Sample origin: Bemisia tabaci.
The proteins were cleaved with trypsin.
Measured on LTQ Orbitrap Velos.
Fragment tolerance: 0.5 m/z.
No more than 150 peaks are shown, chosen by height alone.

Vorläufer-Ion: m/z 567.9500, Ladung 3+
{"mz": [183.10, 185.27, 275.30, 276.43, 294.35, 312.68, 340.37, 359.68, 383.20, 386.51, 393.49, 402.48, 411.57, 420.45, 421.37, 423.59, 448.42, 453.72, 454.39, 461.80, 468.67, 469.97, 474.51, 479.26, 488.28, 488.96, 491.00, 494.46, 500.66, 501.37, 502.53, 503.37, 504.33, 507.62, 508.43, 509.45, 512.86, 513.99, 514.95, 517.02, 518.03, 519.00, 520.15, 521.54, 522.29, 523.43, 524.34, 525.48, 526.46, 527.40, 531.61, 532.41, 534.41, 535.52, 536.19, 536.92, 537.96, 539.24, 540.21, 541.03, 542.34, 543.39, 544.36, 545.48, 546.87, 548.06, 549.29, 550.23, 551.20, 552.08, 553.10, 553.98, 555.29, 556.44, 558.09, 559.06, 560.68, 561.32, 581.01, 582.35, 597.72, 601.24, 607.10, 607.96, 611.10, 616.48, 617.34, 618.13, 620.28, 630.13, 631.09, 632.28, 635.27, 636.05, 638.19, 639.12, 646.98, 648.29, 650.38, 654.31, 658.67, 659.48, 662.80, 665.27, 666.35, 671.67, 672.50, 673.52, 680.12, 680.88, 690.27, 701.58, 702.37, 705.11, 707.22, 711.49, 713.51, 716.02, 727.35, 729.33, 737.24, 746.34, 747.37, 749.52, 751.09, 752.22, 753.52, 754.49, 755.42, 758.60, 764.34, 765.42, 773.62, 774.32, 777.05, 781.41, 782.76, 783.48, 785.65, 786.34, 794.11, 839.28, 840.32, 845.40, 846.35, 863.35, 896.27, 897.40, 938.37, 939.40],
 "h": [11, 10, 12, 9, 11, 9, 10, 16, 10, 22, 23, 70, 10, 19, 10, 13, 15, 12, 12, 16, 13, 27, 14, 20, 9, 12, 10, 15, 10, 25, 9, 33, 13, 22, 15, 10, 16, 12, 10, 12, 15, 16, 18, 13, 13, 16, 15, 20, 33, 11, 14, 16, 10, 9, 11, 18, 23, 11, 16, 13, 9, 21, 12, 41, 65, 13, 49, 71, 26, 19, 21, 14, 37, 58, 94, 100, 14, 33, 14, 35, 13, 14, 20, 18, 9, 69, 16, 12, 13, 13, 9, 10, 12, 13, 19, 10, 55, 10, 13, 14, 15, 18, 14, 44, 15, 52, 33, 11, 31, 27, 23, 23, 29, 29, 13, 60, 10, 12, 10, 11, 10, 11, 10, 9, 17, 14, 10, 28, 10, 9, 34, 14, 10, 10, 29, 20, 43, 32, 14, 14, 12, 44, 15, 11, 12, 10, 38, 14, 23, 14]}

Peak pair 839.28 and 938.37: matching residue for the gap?
Gap of 99.09 observed, consistent with residue mass 99.07 for valine (V).

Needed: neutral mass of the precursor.
Subtract 1.00728 from the m/z and multiply the result by 3: 1700.828 Da.

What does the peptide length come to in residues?
A total of 15 residues.

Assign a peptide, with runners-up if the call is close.
HGVANWVVSNHDNPR, 90%

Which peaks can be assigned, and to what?
638.19 y5; 839.28 y7 +SN; 938.37 y8 +V; 754.49 y13++; 503.37 y13+++; 782.76 y14++ +G; 479.26 b5; 665.27 b6 +W; 863.35 b8 +VV; 716.02 b13++; 764.34 b7 or b14++; 639.12 y5 13C; 666.35 b6 13C; 840.32 y7 13C; 939.40 y8 13C

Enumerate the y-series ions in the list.
y5, y7, y8, y13 and y14.